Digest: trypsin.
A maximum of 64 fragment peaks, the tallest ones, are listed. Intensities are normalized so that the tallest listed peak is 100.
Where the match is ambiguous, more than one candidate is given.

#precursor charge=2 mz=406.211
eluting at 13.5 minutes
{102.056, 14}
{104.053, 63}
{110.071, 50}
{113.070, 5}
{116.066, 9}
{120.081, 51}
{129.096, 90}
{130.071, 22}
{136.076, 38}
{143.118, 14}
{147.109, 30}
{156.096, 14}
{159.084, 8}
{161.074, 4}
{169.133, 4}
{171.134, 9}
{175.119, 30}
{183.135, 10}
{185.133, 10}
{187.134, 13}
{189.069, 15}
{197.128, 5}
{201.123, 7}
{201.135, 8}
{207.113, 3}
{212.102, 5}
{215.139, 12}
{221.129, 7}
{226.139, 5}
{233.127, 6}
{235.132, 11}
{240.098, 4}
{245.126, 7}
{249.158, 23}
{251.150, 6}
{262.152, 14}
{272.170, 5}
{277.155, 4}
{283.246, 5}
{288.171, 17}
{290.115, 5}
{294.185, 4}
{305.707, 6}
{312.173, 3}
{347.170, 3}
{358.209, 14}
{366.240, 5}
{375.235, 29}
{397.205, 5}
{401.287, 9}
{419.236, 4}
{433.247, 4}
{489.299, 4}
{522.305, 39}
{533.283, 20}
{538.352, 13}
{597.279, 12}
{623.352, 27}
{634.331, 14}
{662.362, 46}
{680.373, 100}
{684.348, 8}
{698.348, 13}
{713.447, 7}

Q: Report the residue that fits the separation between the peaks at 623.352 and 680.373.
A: Difference 57.021, in line with glycine (G) (residue mass 57.021).

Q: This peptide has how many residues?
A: The peptide is 7 residues long.

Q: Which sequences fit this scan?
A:
  MGTFISR | near certain, 99%

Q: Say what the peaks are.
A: immonium M 104.053, immonium F 120.081, a2 161.074, y1 175.119, b2 189.069, internal IS 201.123, y2-NH3 245.126, y2 262.152, b3 290.115, y3-NH3 358.209, y3 375.235, precursor-H2O^2 397.205, y4 522.305, y5 623.352, y6-H2O 662.362, y6 680.373

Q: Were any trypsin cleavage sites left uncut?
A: Zero.

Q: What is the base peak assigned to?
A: m/z 680.373: y6, the last 6 residues (GTFISR), charge 1+.

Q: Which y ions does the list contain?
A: y1, y2, y3, y4, y5 and y6.

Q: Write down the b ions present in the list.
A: b2 and b3.